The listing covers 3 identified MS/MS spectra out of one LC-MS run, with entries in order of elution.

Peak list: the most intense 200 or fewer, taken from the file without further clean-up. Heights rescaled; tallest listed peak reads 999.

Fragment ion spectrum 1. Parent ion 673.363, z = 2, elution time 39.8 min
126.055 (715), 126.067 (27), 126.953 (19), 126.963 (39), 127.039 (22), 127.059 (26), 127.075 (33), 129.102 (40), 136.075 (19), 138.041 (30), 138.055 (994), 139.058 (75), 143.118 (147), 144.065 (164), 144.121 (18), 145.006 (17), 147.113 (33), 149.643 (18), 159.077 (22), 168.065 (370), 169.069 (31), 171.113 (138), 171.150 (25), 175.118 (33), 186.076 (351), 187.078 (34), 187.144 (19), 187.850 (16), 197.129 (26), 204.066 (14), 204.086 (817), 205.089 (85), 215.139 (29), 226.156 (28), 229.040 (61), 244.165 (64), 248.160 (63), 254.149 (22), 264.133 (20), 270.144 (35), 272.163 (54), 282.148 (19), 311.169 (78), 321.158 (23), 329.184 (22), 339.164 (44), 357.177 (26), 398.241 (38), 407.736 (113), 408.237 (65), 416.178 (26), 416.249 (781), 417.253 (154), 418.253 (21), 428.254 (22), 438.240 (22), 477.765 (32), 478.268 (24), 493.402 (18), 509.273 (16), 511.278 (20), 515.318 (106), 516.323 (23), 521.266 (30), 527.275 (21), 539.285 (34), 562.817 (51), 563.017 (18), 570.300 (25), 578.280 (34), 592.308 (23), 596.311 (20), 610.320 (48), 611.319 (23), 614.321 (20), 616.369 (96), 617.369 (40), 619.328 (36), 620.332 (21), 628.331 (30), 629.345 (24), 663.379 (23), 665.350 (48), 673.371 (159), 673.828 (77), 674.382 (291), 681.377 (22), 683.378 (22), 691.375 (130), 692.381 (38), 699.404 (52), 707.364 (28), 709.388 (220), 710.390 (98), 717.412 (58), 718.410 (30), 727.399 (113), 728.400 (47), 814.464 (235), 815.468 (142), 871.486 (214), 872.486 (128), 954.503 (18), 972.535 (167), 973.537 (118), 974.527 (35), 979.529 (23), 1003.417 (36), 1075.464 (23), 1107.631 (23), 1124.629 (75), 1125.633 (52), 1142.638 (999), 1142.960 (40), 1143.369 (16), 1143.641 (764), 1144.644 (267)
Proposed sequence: GLTGPTTVPATK and O-linked sugar of composition HexNAc1 (+203.079 Da), position not fixed by the fragments
ID confidence: 90%
Peak labels: y(1) = 147.113, y(2) = 248.160, y(4) = 416.249, y(5) = 515.318, y(6) = 616.369, y(7) = 717.412, y(8) = 814.464, y(8)^2+ = 407.736, y(9) = 871.486, y(10) = 972.535, b(2) = 171.113, b(3) = 272.163, b(4) = 329.184, b(6) = 527.275, b(7) = 628.331, b(8) = 727.399, y(1)-H2O = 129.102, y(4)-H2O = 398.241, y(7)-H2O = 699.404, y(10)-H2O^2+ = 477.765, b(3)-H2O = 254.149, b(4)-H2O = 311.169, b(6)-H2O = 509.273, b(7)-H2O = 610.320, b(8)-H2O = 709.388, a(2) = 143.118, a(3) = 244.165, ox HexNAc fragment = 138.055, ox HexNAc fragment = 144.065, ox HexNAc-2H2O = 168.065, ox HexNAc-H2O = 186.076, ox HexNAc = 204.086, Y0 = 1142.638, int TG = 159.077, int LT-CO = 187.144, int VP = 197.129, int LT = 215.139, int PAT = 270.144, int TGPT = 357.177, ox HexNAc fragment iso1 = 139.058, a(2) iso1 = 144.121, ox HexNAc-2H2O iso1 = 169.069, ox HexNAc-H2O iso1 = 187.078, ox HexNAc iso1 = 205.089, y(8)^2+ iso1 = 408.237, y(4) iso1 = 417.253, y(4) iso2 = 418.253, y(10)-H2O^2+ iso1 = 478.268, y(5) iso1 = 516.323, b(7)-H2O iso1 = 611.319, y(6) iso1 = 617.369, b(8)-H2O iso1 = 710.390, y(7) iso1 = 718.410, b(8) iso1 = 728.400, y(8) iso1 = 815.468, y(9) iso1 = 872.486, y(10) iso1 = 973.537, Y0 iso1 = 1143.641, Y0 iso2 = 1144.644

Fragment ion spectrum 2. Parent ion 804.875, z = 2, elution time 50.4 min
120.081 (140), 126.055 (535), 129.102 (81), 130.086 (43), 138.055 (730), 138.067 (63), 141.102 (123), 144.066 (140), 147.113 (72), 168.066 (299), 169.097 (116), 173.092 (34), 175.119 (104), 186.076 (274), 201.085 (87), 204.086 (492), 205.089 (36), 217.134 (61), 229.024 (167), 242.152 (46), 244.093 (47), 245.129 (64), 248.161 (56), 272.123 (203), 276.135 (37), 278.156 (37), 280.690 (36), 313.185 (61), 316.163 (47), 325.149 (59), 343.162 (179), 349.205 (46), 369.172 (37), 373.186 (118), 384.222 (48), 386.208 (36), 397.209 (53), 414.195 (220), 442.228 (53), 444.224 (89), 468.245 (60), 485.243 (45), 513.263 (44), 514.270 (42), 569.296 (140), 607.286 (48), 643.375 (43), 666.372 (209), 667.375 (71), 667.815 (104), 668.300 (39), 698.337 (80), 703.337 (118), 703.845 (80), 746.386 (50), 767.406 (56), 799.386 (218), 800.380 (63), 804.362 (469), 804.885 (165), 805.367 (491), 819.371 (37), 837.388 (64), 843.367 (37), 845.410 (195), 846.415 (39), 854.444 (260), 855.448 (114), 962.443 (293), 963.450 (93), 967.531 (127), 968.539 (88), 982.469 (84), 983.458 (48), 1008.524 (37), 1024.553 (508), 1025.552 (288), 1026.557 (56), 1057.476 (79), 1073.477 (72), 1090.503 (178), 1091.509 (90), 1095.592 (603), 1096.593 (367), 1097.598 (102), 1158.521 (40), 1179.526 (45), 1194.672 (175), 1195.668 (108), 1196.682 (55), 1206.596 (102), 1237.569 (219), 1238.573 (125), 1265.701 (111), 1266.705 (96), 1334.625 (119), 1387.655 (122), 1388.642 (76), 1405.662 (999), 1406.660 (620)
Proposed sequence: APFQYTEGYTTK, carrying O-linked sugar of composition HexNAc1 (+203.079 Da) at an undetermined site
ID confidence: 90%
Peak labels: y(1) = 147.113, y(2) = 248.161, y(3) = 349.205, y(5) = 569.296, y(6) = 698.337, y(7) = 799.386, y(8) = 962.443, y(9) = 1090.503, y(10) = 1237.569, y(11) = 1334.625, y(11)^2+ = 667.815, b(2) = 169.097, b(3) = 316.163, b(4) = 444.224, b(5) = 607.286, b(7) = 837.388, b(9) = 1057.476, b(10) = 1158.521, y(1)-H2O = 129.102, y(1)-NH3 = 130.086, y(9)-NH3 = 1073.477, b(7)-H2O = 819.371, a(2) = 141.102, ox HexNAc fragment = 138.055, ox HexNAc fragment = 144.066, ox HexNAc-2H2O = 168.066, ox HexNAc-H2O = 186.076, ox HexNAc = 204.086, Y0^2+ = 703.337, Y0 = 1405.662, int PF-CO = 217.134, int PF = 245.129, int FQ = 276.135, int PFQ = 373.186, imm. F = 120.081, ox HexNAc iso1 = 205.089, Y0^2+ iso1 = 703.845, y(8) iso1 = 963.450, y(9) iso1 = 1091.509, y(10) iso1 = 1238.573, Y0 iso1 = 1406.660

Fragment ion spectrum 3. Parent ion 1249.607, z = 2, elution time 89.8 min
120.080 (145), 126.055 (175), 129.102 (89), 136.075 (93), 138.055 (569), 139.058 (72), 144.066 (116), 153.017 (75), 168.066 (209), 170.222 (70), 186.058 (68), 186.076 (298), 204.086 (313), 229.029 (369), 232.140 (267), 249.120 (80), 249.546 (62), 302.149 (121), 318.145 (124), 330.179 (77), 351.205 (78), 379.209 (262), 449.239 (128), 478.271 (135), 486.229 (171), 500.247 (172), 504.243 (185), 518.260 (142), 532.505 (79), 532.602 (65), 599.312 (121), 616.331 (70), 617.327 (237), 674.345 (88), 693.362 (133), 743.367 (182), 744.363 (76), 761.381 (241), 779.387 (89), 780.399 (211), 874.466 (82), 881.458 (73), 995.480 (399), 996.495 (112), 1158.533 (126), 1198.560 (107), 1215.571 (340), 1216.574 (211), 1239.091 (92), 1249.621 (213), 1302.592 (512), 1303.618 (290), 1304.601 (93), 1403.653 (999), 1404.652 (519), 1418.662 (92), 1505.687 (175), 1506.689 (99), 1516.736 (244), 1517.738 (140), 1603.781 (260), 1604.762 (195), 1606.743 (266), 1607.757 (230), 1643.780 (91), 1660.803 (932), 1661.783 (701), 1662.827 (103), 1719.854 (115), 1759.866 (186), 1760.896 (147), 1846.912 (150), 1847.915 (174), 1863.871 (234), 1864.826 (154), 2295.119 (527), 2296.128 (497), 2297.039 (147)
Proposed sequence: LSFTSVGSITSGYSQSSQVFGR + O-linked sugar of composition HexNAc1 (+203.079 Da) (site open)
ID confidence: 90%
Peak labels: y(2) = 232.140, y(3) = 379.209, y(4) = 478.271, y(6) = 693.362, y(7) = 780.399, y(9) = 995.480, y(10) = 1158.533, y(11) = 1215.571, y(12) = 1302.592, y(13) = 1403.653, y(14) = 1516.736, y(15) = 1603.781, y(16) = 1660.803, y(17) = 1759.866, y(18) = 1846.912, b(4) = 449.239, b(8) = 779.387, y(11)-NH3 = 1198.560, y(16)-NH3 = 1643.780, b(3)-H2O = 330.179, b(5)-H2O = 518.260, b(6)-H2O = 617.327, b(7)-H2O = 674.345, b(8)-H2O = 761.381, b(9)-H2O = 874.466, ox HexNAc fragment = 138.055, ox HexNAc fragment = 144.066, ox HexNAc-2H2O = 168.066, ox HexNAc-H2O = 186.076, ox HexNAc = 204.086, Y0 = 2295.119, imm. F = 120.080, imm. Y = 136.075, ox HexNAc fragment iso1 = 139.058, y(11) iso1 = 1216.574, y(13) iso1 = 1404.652, y(14) iso1 = 1517.738, y(18) iso1 = 1847.915, Y0 iso1 = 2296.128

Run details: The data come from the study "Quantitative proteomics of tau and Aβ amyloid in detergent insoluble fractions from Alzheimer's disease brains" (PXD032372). Material from Homo sapiens was analysed. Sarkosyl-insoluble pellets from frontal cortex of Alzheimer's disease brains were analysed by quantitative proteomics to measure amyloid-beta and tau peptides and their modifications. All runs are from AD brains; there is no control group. Sample conditions: material: frontal cortex; clinical group: Alzheimer's disease. The protease here was trypsin. Mass spectrometer Orbitrap Eclipse, fragmentation HCD.